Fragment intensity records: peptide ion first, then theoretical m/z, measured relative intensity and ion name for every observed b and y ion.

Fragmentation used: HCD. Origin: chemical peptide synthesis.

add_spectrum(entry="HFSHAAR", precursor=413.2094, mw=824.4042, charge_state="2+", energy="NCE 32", masses=[688.3525, 541.2841, 454.2521, 372.1666, 344.6799, 317.1932, 285.1346, 271.1457, 227.6297, 175.1190], heights=[859, 999, 120, 50, 30, 50, 390, 40, 40, 400], ion=["y6", "y5", "y4", "b3", "y6^2+", "y3", "b2", "y5^2+", "y4^2+", "y1"])

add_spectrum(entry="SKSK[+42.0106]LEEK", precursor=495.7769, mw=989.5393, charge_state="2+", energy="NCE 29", masses=[844.4411, 775.4196, 715.3985, 688.3876, 518.2820, 473.2718, 452.2609, 405.1980, 303.1663, 276.1554, 216.1343, 147.1128], heights=[110, 999, 110, 120, 100, 30, 200, 40, 20, 170, 280, 290], ion=["b7", "y6", "b6", "y5", "y4", "b4", "y7^2+", "y3", "b3", "y2", "b2", "y1"])

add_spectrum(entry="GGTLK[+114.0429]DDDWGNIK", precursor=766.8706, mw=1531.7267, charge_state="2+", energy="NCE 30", masses=[1204.5593, 962.4214, 916.4007, 847.3945, 732.3675, 709.8492, 659.3253, 617.3406, 602.7833, 571.3198, 431.2613, 260.1969, 216.0979, 147.1128], heights=[679, 999, 170, 320, 160, 519, 180, 529, 230, 220, 270, 150, 440, 300], ion=["y9", "y8", "b8", "y7", "y6", "y11^2+", "y10^2+", "y5", "y9^2+", "b5", "y4", "y2", "b3", "y1"])

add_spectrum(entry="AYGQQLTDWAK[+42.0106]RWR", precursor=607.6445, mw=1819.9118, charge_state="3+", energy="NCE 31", masses=[944.5213, 875.4446, 793.9130, 765.4022, 701.3729, 637.3436, 580.8016, 530.2778, 472.7643, 235.1077, 175.1190], heights=[20, 70, 999, 70, 210, 150, 100, 20, 200, 80, 20], ion=["y6", "y13^2+", "y12^2+", "y11^2+", "y10^2+", "y9^2+", "y8^2+", "y7^2+", "y6^2+", "b2", "y1"])

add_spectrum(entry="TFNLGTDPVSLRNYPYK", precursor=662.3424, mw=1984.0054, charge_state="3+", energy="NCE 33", masses=[1509.7697, 1351.7004, 1236.6736, 1139.6207, 1040.5524, 953.5203, 942.4861, 868.9520, 840.4363, 811.9305, 755.3884, 726.8777, 684.3351, 676.3539, 651.3461, 634.3195, 618.8404, 570.2922, 520.7798, 477.2638, 476.2504, 407.2289, 363.1663, 310.1761, 249.1234, 147.1128], heights=[40, 40, 340, 60, 260, 60, 10, 90, 80, 120, 400, 90, 20, 90, 10, 30, 999, 60, 40, 10, 30, 470, 400, 110, 649, 250], ion=["y13", "y11", "y10", "y9", "y8", "y7", "y16^2+", "y15^2+", "y6", "y14^2+", "y13^2+", "y12^2+", "y5", "y11^2+", "b12^2+", "b6", "y10^2+", "y4", "y8^2+", "y7^2+", "b4", "y3", "b3", "y2", "b2", "y1"])

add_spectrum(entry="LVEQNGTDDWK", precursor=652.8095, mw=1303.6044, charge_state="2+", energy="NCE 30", masses=[1191.5277, 1092.4592, 972.4269, 963.4166, 835.3581, 721.3151, 664.2937, 563.2460, 546.7333, 482.2120, 470.2609, 448.2191, 342.2024, 333.1921, 213.1598, 147.1128], heights=[130, 999, 20, 230, 519, 380, 100, 140, 30, 30, 30, 140, 90, 460, 609, 150], ion=["y10", "y9", "b9", "y8", "y7", "y6", "y5", "y4", "y9^2+", "y8^2+", "b4", "y3", "b3", "y2", "b2", "y1"])

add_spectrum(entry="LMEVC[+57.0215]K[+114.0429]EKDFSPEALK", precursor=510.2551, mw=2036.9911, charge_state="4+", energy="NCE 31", masses=[1163.5942, 1034.5516, 906.4567, 897.4406, 832.9193, 783.3851, 703.3698, 642.3096, 598.6295, 582.3008, 557.3293, 555.6152, 522.5925, 517.7795, 473.2428, 374.1744, 245.1318, 147.1128], heights=[140, 270, 90, 350, 599, 999, 420, 230, 70, 200, 120, 170, 90, 190, 200, 539, 689, 460], ion=["y10", "y9", "y8", "y14^2+", "y13^2+", "y12^2+", "y11^2+", "y15^3+", "y14^3+", "y10^2+", "y5", "y13^3+", "y12^3+", "y9^2+", "b4", "b3", "b2", "y1"])

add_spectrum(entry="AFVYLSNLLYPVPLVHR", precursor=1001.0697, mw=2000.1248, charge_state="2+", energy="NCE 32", masses=[1683.9581, 1520.8948, 1407.8107, 1320.7787, 1206.7357, 1093.6517, 1021.5717, 980.5676, 908.4876, 842.4827, 817.5043, 795.4036, 720.4515, 704.4090, 681.3607, 621.3831, 594.3286, 481.2445, 411.2463, 318.1812, 312.1779, 219.1128, 175.1190], heights=[40, 90, 270, 130, 120, 490, 30, 649, 150, 10, 999, 40, 20, 20, 30, 350, 90, 130, 60, 380, 110, 270, 120], ion=["y14", "y13", "y12", "y11", "y10", "y9", "b9", "y8", "b8", "y14^2+", "y7", "b7", "y6", "y12^2+", "b6", "y5", "b5", "b4", "y3", "b3", "y2", "b2", "y1"])

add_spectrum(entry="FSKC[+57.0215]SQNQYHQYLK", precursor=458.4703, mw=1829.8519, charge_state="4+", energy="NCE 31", masses=[1093.5425, 979.4996, 851.4410, 734.8355, 704.8068, 688.3777, 654.8202, 611.3042, 610.2654, 561.9351, 551.3188, 547.2749, 532.9244, 523.2333, 490.2534, 470.2069, 426.2242, 423.2602, 344.6925, 327.1714, 260.1969, 235.1077, 147.1128], heights=[140, 80, 410, 889, 150, 619, 350, 50, 30, 829, 430, 280, 470, 90, 30, 30, 170, 320, 220, 30, 290, 190, 999], ion=["y8", "y7", "y6", "y11^2+", "b11^2+", "y5", "y10^2+", "y9^2+", "b5", "y13^3+", "y4", "y8^2+", "y12^3+", "b4", "y7^2+", "b11^3+", "y6^2+", "y3", "y5^2+", "y7^3+", "y2", "b2", "y1"])

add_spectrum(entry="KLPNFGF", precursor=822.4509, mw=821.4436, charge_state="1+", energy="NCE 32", masses=[694.3559, 657.3719, 600.3504, 581.2719, 484.2191, 453.2820, 370.1761, 242.1863, 223.1077, 166.0863], heights=[100, 10, 40, 999, 40, 20, 110, 20, 30, 20], ion=["y6", "b6", "b5", "y5", "y4", "b4", "y3", "b2", "y2", "y1"])

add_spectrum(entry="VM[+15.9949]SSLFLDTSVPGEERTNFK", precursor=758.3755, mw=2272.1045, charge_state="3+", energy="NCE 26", masses=[1479.7074, 1364.6804, 1263.6328, 1176.6007, 1087.5254, 1077.5323, 1014.0076, 990.4726, 980.4796, 970.4916, 933.4511, 926.9756, 909.4387, 870.4336, 796.8994, 794.4117, 740.3554, 682.8439, 681.3276, 665.3729, 632.3200, 588.8040, 539.2698, 534.2592, 421.1751, 334.1431, 333.1901, 247.1111, 147.1128], heights=[39, 39, 39, 39, 78, 685, 999, 39, 39, 215, 20, 176, 39, 470, 255, 59, 353, 157, 59, 20, 39, 39, 411, 39, 39, 98, 20, 333, 39], ion=["y13", "y12", "y11", "y10", "y19^2+", "y9", "y18^2+", "b18^2+", "y8", "y17^2+", "b17^2+", "y16^2+", "b8", "y15^2+", "y14^2+", "b7", "y13^2+", "y12^2+", "b6", "y5", "y11^2+", "y10^2+", "y9^2+", "b5", "b4", "b3", "y5^2+", "b2", "y1"])